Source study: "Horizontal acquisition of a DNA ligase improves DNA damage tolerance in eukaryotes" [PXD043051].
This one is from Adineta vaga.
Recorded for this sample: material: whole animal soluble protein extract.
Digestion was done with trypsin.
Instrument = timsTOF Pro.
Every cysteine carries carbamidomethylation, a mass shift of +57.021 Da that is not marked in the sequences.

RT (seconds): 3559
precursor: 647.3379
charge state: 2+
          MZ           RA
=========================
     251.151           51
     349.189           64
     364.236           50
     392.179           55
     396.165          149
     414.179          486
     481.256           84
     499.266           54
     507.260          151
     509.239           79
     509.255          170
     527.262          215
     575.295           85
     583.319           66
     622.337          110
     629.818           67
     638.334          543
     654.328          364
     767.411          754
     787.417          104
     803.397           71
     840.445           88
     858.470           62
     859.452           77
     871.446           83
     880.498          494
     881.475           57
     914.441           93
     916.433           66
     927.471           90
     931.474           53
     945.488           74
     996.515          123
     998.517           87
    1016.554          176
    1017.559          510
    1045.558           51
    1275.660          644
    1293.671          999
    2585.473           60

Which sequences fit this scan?
EFHIIFASAMK
Confidence: 99%
Also possible: none

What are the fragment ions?
y3 +AMK (349.189), y5 +AS (507.260), y6 +F (654.328), y7 +I (767.411), y8 +I (880.498), y9 +H (1017.559), b3 +EFH (414.179), b4 +I (527.262), b6 +IF (787.417), b8 +AS (945.488), b3-H2O (396.165), b4-H2O (509.255), b5-H2O (622.337), b7-H2O (840.445), b8-H2O (927.471), b9-H2O (998.517), a4 (499.266), precursor-H2O(2+) (638.334), precursor (1293.671), internal HI (251.151), internal HII (364.236)